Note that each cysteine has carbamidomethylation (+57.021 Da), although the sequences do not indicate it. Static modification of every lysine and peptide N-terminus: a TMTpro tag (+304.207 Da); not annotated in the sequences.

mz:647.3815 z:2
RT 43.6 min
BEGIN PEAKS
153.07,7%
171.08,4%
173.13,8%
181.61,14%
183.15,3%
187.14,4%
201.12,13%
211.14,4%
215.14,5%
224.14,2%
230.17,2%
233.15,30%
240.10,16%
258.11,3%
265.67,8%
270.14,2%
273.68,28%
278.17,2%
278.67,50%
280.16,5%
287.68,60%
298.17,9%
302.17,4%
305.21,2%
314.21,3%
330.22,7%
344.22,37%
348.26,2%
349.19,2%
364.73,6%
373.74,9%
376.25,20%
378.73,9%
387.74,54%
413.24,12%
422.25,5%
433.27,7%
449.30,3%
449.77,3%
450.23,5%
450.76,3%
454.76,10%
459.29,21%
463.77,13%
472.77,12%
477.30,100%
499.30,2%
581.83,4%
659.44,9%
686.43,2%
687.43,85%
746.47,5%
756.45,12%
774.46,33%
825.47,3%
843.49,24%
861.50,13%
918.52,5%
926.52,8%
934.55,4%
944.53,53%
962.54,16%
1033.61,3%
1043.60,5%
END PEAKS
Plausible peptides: {"ATPLSSTVTL": "99%"}
Mods: only the fixed ones | Monoisotopic mass: 1292.7512 Da | Precursor error: -2.1 ppm | Explained intensity: 54% | Bond coverage: 7 of 9 | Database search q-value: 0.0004 | Source protein: Proliferating cell nuclear antigen (PCNA, P12004) | Protein positions: 218-227 | Neutral mass: 1292.748 Da | Residues whose order the peaks leave open: P3-L4, T9-L10
Annotated peaks: b2 = 477.30, b4 = 687.43, b7-H2O = 944.53, b5 = 774.46, y2 = 233.15, b6-H2O = 843.49, b2-H2O = 459.29, b1 = 376.25, b7 = 962.54, int. LS = 201.12, b6 = 861.50, b5-H2O = 756.45, int. PLS = 298.17, a4 = 659.44, int. LS-CO = 173.13, y2-H2O = 215.14, b8-H2O = 1043.60, int. PLS-H2O = 280.16, y9 = 918.52, a5 = 746.47, a7 = 934.55, int. TVT = 302.17, int. PL = 211.14, int. PL-CO = 183.15, a2 = 449.30, y3-H2O = 314.21, a1 = 348.26, cleaved tag = 305.21

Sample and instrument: Taxon: Homo sapiens. Urea lysis, reduction and alkylation, chloroform-methanol precipitation, LysC/trypsin digestion, TMT labelling, basic pH reversed-phase fractionation (96 concatenated to 24, 12 analysed), LC-MS/MS on Orbitrap Eclipse. The sample: material: Merkel cell carcinoma cells. Digestion protease: trypsin. Acquisition: HCD on Orbitrap Eclipse.